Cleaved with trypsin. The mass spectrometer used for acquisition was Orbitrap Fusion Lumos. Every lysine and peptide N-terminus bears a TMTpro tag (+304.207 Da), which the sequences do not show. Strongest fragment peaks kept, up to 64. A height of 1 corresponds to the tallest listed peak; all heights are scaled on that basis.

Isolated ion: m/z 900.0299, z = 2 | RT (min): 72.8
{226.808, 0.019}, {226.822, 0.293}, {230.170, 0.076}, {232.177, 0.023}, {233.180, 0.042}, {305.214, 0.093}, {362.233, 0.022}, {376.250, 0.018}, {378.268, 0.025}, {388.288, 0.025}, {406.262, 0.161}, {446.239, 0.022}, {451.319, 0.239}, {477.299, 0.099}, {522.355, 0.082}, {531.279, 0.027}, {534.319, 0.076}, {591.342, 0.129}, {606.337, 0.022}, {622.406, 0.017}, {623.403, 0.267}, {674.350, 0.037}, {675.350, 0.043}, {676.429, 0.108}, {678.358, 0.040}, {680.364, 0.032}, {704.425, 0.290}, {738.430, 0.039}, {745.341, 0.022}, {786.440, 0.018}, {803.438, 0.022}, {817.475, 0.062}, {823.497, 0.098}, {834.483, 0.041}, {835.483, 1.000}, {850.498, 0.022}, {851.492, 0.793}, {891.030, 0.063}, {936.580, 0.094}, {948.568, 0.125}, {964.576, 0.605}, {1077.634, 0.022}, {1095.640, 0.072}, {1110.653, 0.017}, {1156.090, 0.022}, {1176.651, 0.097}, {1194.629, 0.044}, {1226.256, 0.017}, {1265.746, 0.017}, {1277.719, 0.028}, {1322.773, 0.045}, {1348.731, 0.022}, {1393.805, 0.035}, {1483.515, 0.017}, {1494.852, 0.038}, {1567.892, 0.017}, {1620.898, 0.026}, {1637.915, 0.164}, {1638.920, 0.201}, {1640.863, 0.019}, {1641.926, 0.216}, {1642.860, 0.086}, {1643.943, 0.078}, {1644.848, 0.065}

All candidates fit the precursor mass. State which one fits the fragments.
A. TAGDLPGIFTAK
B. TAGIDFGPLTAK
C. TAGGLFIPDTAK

Pick C, TAGGLFIPDTAK. How many b and y ions does each candidate match? 12 for A, 12 for B and 19 for C.

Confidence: firm, 99%
Peak annotations:
451.319 → y1
522.355 → y2
623.403 → y3
738.430 → y4
835.483 → y5
948.568 → y6
1095.640 → y7
1265.746 → y9
1322.773 → y10
1393.805 → y11
406.262 → b1
477.299 → b2
534.319 → b3
591.342 → b4
704.425 → b5
851.492 → b6
964.576 → b7
1176.651 → b9
1348.731 → b11
817.475 → y5-H2O
378.268 → a1
676.429 → a5
823.497 → a6
936.580 → a7
891.030 → precursor-H2O++
305.214 → whole tag